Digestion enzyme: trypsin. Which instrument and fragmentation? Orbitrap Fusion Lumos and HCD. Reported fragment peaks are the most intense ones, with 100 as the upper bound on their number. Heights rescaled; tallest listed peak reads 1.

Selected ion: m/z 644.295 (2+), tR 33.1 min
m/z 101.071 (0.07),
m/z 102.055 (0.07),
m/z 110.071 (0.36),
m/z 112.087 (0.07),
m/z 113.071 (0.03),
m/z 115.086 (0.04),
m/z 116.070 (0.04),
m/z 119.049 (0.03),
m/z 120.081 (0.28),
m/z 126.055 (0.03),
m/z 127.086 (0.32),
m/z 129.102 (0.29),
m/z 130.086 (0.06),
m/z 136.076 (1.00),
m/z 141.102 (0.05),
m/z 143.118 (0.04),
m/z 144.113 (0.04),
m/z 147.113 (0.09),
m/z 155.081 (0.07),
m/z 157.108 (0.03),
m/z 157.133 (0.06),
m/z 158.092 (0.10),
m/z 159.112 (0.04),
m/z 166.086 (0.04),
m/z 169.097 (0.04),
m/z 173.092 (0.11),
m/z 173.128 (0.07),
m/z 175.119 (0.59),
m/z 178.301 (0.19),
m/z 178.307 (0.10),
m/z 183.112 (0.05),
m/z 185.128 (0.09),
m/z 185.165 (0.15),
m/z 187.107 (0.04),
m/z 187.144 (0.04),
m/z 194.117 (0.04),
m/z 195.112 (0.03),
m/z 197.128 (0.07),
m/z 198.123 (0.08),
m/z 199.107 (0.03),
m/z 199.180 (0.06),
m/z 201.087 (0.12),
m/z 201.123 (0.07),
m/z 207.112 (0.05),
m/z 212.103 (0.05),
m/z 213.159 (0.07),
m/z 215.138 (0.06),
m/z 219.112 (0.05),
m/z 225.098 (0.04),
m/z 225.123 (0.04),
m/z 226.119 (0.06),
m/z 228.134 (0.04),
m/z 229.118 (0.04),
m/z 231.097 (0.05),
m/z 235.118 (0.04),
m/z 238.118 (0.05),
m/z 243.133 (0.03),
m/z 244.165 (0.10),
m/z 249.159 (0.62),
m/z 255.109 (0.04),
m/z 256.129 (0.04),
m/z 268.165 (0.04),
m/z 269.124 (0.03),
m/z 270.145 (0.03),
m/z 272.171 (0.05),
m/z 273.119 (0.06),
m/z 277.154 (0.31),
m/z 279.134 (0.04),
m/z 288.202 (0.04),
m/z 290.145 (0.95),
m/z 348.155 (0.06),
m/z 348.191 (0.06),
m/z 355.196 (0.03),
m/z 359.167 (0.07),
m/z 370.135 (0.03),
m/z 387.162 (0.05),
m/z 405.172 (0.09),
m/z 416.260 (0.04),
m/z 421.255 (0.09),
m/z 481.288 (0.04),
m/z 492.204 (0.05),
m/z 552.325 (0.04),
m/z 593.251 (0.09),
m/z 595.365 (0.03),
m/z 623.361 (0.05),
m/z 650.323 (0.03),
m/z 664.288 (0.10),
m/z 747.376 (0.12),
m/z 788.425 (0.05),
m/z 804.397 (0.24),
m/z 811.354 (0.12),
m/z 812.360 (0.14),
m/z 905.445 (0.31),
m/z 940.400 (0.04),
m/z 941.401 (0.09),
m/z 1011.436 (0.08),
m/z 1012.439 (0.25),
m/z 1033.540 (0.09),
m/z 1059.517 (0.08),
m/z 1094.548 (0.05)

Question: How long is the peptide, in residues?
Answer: Number of residues: 11.

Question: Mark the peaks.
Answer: y1 +R 175.119, y2 +D 290.145, y3 +N[+0.9840] 405.172, y4 +S 492.204, y5 +T 593.251, y6 +A 664.288, y7 +F 811.354, y8 +E 940.400, y9 +A 1011.436, b2 +YL 277.154, b3 +A 348.191, y1-H2O 157.108, y1-NH3 158.092, y2-NH3 273.119, y3-H2O 387.162, a2 249.159, internal-AT-H2O 155.081, internal-LA-CO 157.133, internal-AT 173.092, internal-LA 185.128, internal-AE 201.087, internal-FA 219.112, internal-AEF 348.155, Imm-E 102.055, Imm-R-NH3 112.087, Imm-F 120.081, Imm-Y 136.076

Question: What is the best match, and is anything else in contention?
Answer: YLAEFATSN[+0.9840]DR, 0.99

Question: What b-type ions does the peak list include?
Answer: b2 and b3.

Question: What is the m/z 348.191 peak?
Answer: The ion observed at m/z 348.191 is b3. It represents the first 3 residues (YLA), charge 1+.

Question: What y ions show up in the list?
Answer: y1, y2, y3, y4, y5, y6, y7, y8 and y9.